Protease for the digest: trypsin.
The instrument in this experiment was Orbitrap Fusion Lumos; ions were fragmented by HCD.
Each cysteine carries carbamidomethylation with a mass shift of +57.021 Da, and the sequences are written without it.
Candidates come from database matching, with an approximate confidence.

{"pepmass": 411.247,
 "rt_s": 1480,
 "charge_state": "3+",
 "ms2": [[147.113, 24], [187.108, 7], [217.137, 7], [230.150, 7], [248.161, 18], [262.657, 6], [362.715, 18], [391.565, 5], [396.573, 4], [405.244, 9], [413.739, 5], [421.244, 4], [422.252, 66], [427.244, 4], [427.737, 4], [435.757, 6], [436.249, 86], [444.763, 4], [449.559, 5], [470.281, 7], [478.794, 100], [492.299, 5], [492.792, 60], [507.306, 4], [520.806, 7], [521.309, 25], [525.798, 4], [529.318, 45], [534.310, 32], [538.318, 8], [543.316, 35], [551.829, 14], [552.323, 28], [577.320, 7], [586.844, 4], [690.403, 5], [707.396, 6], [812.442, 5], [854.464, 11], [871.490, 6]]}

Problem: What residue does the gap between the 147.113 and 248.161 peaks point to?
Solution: Gap of 101.048 observed, consistent with residue mass 101.048 for threonine (T).

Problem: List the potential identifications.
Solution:
1. RPNRLSFITK [99%]

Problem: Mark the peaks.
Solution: y1 (147.113), y2 (248.161), y9(2+) (538.318), b4(2+) (262.657), b6(2+) (362.715), b7 (871.490), b7(2+) (436.249), b8(2+) (492.792), b9(2+) (543.316), y2-H2O (230.150), y9-H2O(2+) (529.318), b6-NH3 (707.396), b7-NH3 (854.464), b7-H2O(2+) (427.244), b7-NH3(2+) (427.737), b9-H2O(2+) (534.310), prec-H2O(3+) (405.244)

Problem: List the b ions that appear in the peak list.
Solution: b4, b6, b7, b8 and b9.